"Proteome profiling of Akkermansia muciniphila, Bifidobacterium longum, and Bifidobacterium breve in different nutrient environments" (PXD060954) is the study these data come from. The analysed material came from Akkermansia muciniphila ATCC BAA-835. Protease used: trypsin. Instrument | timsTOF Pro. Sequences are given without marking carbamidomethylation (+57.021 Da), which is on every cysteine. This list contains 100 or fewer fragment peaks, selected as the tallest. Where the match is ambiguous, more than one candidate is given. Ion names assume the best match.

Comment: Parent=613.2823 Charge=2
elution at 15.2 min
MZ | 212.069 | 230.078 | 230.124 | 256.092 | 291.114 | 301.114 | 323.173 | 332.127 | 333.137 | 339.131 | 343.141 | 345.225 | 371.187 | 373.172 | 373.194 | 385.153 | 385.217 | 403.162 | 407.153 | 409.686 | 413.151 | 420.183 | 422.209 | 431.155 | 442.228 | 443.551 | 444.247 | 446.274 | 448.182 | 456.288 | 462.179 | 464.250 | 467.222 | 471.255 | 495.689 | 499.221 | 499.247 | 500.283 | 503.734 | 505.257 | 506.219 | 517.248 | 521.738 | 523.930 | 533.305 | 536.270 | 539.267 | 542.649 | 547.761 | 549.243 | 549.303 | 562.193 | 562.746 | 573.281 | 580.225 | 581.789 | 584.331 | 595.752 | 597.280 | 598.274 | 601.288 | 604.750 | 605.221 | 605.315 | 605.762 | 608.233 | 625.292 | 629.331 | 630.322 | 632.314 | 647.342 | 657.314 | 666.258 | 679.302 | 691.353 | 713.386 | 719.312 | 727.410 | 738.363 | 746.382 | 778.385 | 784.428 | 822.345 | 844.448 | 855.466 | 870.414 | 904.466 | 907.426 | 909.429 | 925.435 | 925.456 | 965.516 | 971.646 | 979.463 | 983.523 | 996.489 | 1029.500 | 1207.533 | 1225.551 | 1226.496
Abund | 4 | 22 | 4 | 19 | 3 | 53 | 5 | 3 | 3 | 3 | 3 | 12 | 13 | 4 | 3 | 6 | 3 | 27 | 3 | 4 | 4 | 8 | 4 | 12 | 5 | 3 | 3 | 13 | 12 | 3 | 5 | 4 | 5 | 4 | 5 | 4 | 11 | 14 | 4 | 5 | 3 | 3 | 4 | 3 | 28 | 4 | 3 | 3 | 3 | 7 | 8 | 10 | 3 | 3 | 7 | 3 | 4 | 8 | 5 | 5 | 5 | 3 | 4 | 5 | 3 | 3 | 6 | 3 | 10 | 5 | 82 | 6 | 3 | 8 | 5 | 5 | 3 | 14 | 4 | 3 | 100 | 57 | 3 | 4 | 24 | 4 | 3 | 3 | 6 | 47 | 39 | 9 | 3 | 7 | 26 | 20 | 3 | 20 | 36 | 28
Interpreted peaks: 345.225 (y3), 446.274 (y4), 533.305 (y5), 647.342 (y6), 778.385 (y7), 925.456 (y8), 996.489 (y9), 230.078 (b2), 301.114 (b3), 448.182 (b4), 629.331 (y6-H2O), 630.322 (y6-NH3), 979.463 (y9-NH3), 212.069 (b2-H2O), 431.155 (b4-NH3), 562.193 (b5-NH3)
Best match: DNAFMNSTLGR
Confidence: 0.99
Formula: C50H80N16O18S
Calculated mass: 1224.5557 Da
Explained intensity: 40%
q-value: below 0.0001
Organism: Akkermansia muciniphila
Neutral mass: 1224.550 Da
Order not shown by the fragments: D1-N2, L9-R11